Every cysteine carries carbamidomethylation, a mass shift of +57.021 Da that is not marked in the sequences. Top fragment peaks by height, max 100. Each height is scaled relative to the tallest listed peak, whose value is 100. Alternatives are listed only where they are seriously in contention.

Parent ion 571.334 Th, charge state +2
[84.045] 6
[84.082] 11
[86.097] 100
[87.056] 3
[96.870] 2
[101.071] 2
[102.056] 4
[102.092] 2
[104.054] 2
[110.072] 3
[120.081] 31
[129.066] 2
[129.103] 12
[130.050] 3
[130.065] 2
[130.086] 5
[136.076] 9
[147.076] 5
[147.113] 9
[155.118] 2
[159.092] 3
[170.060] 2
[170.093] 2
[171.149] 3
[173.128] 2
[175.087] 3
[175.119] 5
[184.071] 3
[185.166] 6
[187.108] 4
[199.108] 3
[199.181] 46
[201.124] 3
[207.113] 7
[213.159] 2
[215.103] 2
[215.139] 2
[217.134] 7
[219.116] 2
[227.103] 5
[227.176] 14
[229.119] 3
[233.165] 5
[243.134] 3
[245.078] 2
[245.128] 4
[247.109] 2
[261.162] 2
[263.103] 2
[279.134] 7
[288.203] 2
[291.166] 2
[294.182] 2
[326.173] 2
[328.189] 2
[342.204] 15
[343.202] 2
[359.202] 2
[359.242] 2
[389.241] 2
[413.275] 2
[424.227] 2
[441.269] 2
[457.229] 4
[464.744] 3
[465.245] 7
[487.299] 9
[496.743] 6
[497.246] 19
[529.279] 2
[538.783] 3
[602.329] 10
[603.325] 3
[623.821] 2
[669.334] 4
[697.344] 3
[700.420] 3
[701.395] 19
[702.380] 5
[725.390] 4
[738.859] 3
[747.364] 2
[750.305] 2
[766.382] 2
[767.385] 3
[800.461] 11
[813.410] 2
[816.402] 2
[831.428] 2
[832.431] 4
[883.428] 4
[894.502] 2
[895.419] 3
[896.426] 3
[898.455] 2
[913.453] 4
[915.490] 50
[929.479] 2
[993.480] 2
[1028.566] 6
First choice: IIDVVDQALR (confidence 99%)
Molecular formula: C50H88N14O16
Explained intensity: 51%
Source protein: Cargo-transport protein YPP1 (YPP1, P46951)
Position in protein: 16-25
Labelled peaks: [(175.119, "y1"), (288.203, "y2"), (359.242, "y3"), (487.299, "y4"), (602.329, "y5"), (701.395, "y6"), (800.461, "y7"), (915.490, "y8"), (1028.566, "y9"), (227.176, "b2"), (342.204, "b3"), (441.269, "b4"), (898.455, "y8-NH3"), (199.181, "a2"), (413.275, "a4"), (187.108, "int(DV-CO)"), (201.124, "int(ID-CO)"), (215.103, "int(DV)"), (229.119, "int(ID)"), (328.189, "int(IDV)"), (84.045, "Q-NH3 immonium"), (86.097, "L/I immonium"), (101.071, "Q immonium")]

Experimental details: The analysed material came from Saccharomyces cerevisiae. Sample details: treatment: anti-FLAG pull-down (bait Xrn1-FLAG); extract: SDS-PAGE in-gel tryptic digest. Digestion enzyme: trypsin. How were the spectra acquired? On Q Exactive, using HCD.